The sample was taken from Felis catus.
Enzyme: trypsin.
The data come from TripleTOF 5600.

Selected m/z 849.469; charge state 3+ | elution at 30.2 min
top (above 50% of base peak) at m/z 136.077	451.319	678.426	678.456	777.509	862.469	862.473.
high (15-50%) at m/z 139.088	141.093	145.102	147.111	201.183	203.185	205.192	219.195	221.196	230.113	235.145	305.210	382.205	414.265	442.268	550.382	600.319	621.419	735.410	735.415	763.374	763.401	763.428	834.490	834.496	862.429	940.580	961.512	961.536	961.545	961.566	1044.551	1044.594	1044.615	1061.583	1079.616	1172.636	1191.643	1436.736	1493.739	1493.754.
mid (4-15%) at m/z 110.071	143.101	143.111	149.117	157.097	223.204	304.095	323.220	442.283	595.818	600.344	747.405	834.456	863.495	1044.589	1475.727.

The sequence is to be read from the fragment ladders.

The precursor at m/z 849.469 with charge 3+ has a neutral mass of 2545.385 Da.

The y series is read from the C-terminus and starts from water plus a proton (19.018):
y1 451.319: +432.301 = K(+304.21)
y2 550.382: +99.063 = V
y3 621.419: +71.037 = A
y4 678.456: +57.037 = G
y5 777.509: +99.053 = V
y6 940.580: +163.071 = Y
From the end of the y ladder to the whole peptide (MH+): 1605.81 = an unassigned stretch

The b ladder begins at 1.007 (a proton) and is read from the N-terminus:
b1 442.268: +441.261 = H with the terminal +304.21
b3 600.344: +158.076 = a mass that would fit A + S, or G + T
b4 763.401: +163.057 = Y
b5 862.473: +99.072 = V
b6 961.545: +99.072 = V
b 1436.736: +475.191 = an unassigned stretch
b 1493.739: +57.003 = G

b 1493.739 plus y 940.580 differs from the neutral mass plus two protons by 113.08 = L/I

Putting the steps together: [iTRAQ8plex]-H[158.076 Da]YVV[475.191 Da]GLYVGAVK[iTRAQ8plex]. This is not a full sequence. Leu and Ile weigh the same, so both are written L.

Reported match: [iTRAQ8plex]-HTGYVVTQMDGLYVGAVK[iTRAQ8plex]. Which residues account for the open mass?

158.076: TG, 158.069 by calculation
475.191: TQMD, 475.174 by calculation
The peptide's calculated mass is 2545.382 Da.

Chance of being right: 99%
Fragment matches: y1 +K[iTRAQ8plex] at 451.319, y2 +V at 550.382, y3 +A at 621.419, y4 +G at 678.456, y5 +V at 777.509, y6 +Y at 940.580, b1 +[iTRAQ8plex]-H at 442.268, b3 +TG at 600.344, b4 +Y at 763.401, b4^2+ at 382.205, b5 +V at 862.473, b6 +V at 961.545, b8^2+ +TQ at 595.818, b10 +MD at 1436.736, b11 +G at 1493.739, y13-NH3^2+ at 834.456, y17-NH3^2+ at 1044.551, b7-H2O at 1044.589, b8-H2O at 1172.636, b11-H2O at 1475.727, a4 at 735.410, int(VG) at 157.097, int(TQ) at 230.113, int(MDG) at 304.095, immonium H at 110.071, immonium Y at 136.077